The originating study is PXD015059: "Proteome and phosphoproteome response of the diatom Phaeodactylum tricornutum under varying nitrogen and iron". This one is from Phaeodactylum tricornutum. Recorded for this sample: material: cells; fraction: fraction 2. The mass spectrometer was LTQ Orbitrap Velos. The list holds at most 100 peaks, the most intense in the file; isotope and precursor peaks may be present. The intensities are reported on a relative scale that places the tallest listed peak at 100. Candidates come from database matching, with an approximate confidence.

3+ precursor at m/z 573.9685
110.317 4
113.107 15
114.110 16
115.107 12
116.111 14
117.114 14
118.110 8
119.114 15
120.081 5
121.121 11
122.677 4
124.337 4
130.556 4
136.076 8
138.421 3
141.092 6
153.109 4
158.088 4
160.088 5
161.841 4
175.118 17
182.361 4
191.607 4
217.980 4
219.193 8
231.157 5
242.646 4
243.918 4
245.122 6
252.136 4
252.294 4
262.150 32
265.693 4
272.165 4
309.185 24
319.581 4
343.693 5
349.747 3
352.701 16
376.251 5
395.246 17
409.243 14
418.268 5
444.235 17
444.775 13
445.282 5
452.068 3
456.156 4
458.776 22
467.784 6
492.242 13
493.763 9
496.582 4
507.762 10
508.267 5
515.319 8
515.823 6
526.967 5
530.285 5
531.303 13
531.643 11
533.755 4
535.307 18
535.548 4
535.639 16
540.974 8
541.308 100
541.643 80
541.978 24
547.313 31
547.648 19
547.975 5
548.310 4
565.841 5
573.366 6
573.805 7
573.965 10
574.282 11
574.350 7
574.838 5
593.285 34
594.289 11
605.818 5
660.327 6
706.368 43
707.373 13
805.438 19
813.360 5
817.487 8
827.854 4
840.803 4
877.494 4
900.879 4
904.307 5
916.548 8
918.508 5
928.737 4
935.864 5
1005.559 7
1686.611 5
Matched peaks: 113.107 (reporter), 114.110 (reporter), 115.107 (reporter), 116.111 (reporter), 117.114 (reporter), 118.110 (reporter), 119.114 (reporter), 121.121 (reporter), 158.088 (y1-NH3), 175.118 (y1), 231.157 (b1^2), 245.122 (y2-NH3), 262.150 (y2), 309.185 (b3-H3PO4^2), 352.701 (b4-H3PO4^2), 409.243 (b5-H3PO4^2), 458.776 (b6-H3PO4^2), 492.242 (y4), 507.762 (b6^2), 508.267 (b6^2 isotope), 515.319 (b7-H3PO4^2), 515.823 (b7-H3PO4^2 isotope), 531.303 (b2-NH3), 541.308 (precursor-H3PO4^3), 541.643 (precursor-H3PO4^3 isotope), 541.978 (precursor-H3PO4^3 2nd isotope), 565.841 (b8-H3PO4^2), 573.965 (precursor^3), 593.285 (y5), 594.289 (y5 isotope), 605.818 (b8-H2O^2), 706.368 (y6), 707.373 (y6 isotope), 805.438 (y7), 817.487 (b5-H3PO4), 916.548 (b6-H3PO4), 918.508 (y8), 1005.559 (y9)
Best match: (itraq8)-RSS(ph)SLVLTTESR - 75%; or (itraq8)-RS(ph)SSLVLTTESR - 20%
The fragments leave the site open.
Observed mass: 1718.884 Da